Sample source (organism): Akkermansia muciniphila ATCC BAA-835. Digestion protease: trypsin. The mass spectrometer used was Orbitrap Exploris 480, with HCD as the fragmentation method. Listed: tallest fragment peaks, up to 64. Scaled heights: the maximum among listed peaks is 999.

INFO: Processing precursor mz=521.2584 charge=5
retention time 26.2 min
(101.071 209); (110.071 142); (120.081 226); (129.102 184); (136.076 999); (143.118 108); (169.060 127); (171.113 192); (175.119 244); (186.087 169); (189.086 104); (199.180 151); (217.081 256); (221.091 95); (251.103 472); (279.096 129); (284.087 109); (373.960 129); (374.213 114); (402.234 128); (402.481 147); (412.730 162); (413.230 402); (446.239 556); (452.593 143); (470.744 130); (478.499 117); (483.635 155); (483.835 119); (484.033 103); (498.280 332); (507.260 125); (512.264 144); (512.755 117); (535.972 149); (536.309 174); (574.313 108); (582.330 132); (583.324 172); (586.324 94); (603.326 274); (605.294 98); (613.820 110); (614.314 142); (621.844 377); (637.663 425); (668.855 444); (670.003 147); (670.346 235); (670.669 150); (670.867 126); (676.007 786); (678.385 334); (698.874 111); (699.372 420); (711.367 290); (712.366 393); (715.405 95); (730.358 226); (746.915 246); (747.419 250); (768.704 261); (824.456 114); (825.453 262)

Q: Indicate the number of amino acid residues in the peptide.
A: The peptide has 22 residues.

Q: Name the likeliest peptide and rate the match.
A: LGQDYDCSDIHLAVNSRPTWRR
ID confidence: very strong

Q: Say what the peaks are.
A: 101.071 [imm(Q)], 110.071 [imm(H)], 136.076 [imm(Y)], 143.118 [a2+], 171.113 [b2+], 175.119 [y1+], 452.593 [y11+++], 498.280 [y12+++], 535.972 [y13+++], 536.309 [y13+++ M+1], 574.313 [y14+++], 586.324 [y9++], 603.326 [y15+++], 621.844 [y10++], 637.663 [y16+++], 676.007 [y17+++], 678.385 [y11++], 715.405 [y5+], 730.358 [y18+++], 746.915 [y12++], 747.419 [y12++ M+1], 768.704 [y19+++]

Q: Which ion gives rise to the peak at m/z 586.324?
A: m/z 586.324 corresponds to y9++, i.e. the last 9 residues (VNSRPTWRR), charge 2+.

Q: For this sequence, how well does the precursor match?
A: The error is +1.9 ppm, given a calculated m/z of 521.2574.

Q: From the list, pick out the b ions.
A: b2.

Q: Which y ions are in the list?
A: y1, y5, y9, y10, y11, y12, y13, y14, y15, y16, y17, y18 and y19.